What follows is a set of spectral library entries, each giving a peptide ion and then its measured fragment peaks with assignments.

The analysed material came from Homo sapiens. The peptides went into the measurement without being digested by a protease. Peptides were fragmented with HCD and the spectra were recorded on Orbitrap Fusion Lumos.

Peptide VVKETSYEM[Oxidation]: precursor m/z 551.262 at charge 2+
110.071 25
127.087 24
129.066 12
129.102 73
136.076 42 imm Y
155.082 23
159.077 16
165.055 14
166.053 100 y1
171.077 17
171.149 67 a2
173.128 48
178.219 17
182.081 71
186.124 13
187.071 14
199.144 20 b2
201.124 15
213.087 23
223.108 17
251.102 12
259.075 13
269.113 60
277.086 56 y2-H2O
295.097 13 y2
301.150 13
336.663 13
345.670 15
367.189 12
376.173 16
381.189 23
394.184 17
541.759 11
557.328 11 b5
609.291 17
628.311 12
673.307 22
685.355 12
690.338 18
691.330 11
720.324 15
738.332 23
743.350 12
744.346 23
761.367 25
772.330 12
773.321 12
807.430 13 b7
814.395 16
815.383 22
819.405 12
828.391 11
832.407 45
836.389 25
839.382 15 y7-CH4SO
870.339 12
885.372 18 y7-H2O
900.384 27
901.411 18
902.415 21
903.375 82 y7
919.441 19 b8-NH3
936.469 20 b8
1002.445 21 y8
Conf.: 99%

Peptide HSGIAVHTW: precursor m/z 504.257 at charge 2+
110.071 62 imm H
120.081 29
129.102 100
132.102 12
136.076 39
138.055 42
143.118 12
155.081 12
166.086 37
187.144 14
188.071 11
189.087 21
213.124 12
215.139 16
217.082 28
219.080 15
225.098 21 b2
233.150 25
286.119 14
299.061 14
306.145 20 y2
310.176 26
334.728 77
341.243 22
351.688 26 b7²⁺
353.754 18
375.767 20
385.186 13
393.206 12 b8-H2O²⁺
398.258 13
398.750 12
402.212 17 b8²⁺
407.229 12
407.263 35
414.270 14
428.250 24
443.203 13 y3
468.352 13
471.772 17
486.244 17
495.250 27 precursor-H2O²⁺
495.291 18
547.300 12 b6-H2O
565.310 38 b6
585.377 27
612.374 14
614.352 12
628.366 42
660.405 21
703.360 16
713.421 20
737.398 11
742.446 14
771.440 12
774.391 27
777.452 13
788.463 77
791.431 22
824.528 43
841.515 17
852.435 17 y8-H2O
868.551 11
875.442 11
878.501 18
Conf.: 95%

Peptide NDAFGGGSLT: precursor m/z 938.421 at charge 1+
120.081 17 imm F
129.102 7
136.062 8
152.057 10
171.076 6
191.118 6
202.082 7 a2
230.077 72 b2
233.149 7 y2
240.134 6
241.093 9
242.077 6
259.104 11 internal GGGS
269.161 5
273.119 7 a3
283.103 8
284.088 9
297.156 8
301.114 100 b3
302.171 5 y3-H2O
312.049 6
313.114 13
316.129 7
319.140 8 internal FGGG
326.182 10
337.150 9
341.109 6
344.121 6
344.193 16
354.177 24
360.167 5
369.177 7
372.188 17
388.162 11
401.143 5
402.177 8
406.172 6
416.214 5 y5-H2O
420.188 7 a4
442.172 5
448.183 12 b4
455.224 5
459.198 8
460.182 7
473.234 12 y6-H2O
477.209 5 a5
488.177 7 b5-NH3
491.259 8
501.245 11
505.204 6 b5
517.204 8
574.226 10
584.209 8
602.221 7 b7-NH3
619.246 5 b7
620.303 5 y7-H2O
638.316 7 y7
661.257 6
670.258 5
671.243 8
688.269 17 b8-H2O
689.251 5 b8-NH3
706.280 7 b8
801.351 6 b9-H2O
Conf.: 99%

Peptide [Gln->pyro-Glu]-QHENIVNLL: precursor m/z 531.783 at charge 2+
114.092 9 y1-H2O
120.081 18
132.102 18 y1
133.086 5
136.076 7
143.118 4
166.086 6
178.214 4
183.112 5
200.140 13 internal NI-CO
210.148 4
214.118 4 internal VN
221.103 6 a2
227.176 7 y2-H2O
228.134 9 internal NI
228.159 8
241.155 7
245.186 16 y2
249.098 19 b2
256.202 5
282.180 3
284.683 5
289.140 7
327.203 4 internal NIV
338.674 5
340.260 12
341.244 8
352.671 4 b6²⁺
354.238 5
369.285 5
378.141 14 b3
396.802 12
451.168 7
453.346 4
460.332 7
460.621 5
466.234 5 b8²⁺
482.372 4
492.184 41 b4
516.875 6
517.376 6
523.237 4
560.249 4
571.286 8
577.274 34 a5
595.454 3
605.268 100 b5
605.340 9
676.341 5 a6
684.369 4
687.315 4 b6-NH3
692.508 4
693.496 5
704.337 39 b6
708.539 5
755.346 3
783.340 5
790.385 6 a7
801.355 6 b7-NH3
806.578 4
813.412 6
818.380 56 b7
821.624 8
931.465 13 b8
Conf.: 99%